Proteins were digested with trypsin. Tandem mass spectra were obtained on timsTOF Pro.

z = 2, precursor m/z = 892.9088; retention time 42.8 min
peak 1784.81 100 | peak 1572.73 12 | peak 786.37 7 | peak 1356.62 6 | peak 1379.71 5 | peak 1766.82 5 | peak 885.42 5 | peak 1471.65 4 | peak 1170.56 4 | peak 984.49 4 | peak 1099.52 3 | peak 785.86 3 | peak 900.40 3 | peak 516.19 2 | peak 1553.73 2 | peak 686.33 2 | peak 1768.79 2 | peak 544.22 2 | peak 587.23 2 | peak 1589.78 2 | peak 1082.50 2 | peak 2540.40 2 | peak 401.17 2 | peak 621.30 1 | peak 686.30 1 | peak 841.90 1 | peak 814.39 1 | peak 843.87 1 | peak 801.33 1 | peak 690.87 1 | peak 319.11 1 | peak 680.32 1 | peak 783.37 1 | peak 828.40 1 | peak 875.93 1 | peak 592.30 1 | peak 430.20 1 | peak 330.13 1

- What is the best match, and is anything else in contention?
  * VDVDDAADVAQHC[Carbamidomethyl]EIK - 99%

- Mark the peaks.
  330.13 -> int(DVD) | 544.22 -> b5 | 621.30 -> y11^2+ | 686.30 -> b7 | 686.33 -> y5 | 785.86 -> y14^2+ | 801.33 -> b8 | 814.39 -> y6 | 885.42 -> y7 | 900.40 -> b9 | 984.49 -> y8 | 1082.50 -> y9-NH3 | 1099.52 -> y9 | 1170.56 -> y10 | 1356.62 -> y12 | 1471.65 -> y13 | 1784.81 -> p

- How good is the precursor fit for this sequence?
  The calculated m/z comes out at 892.9096, for an error of -0.9 ppm.

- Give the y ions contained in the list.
  y5, y6, y7, y8, y9, y10, y11, y12, y13 and y14.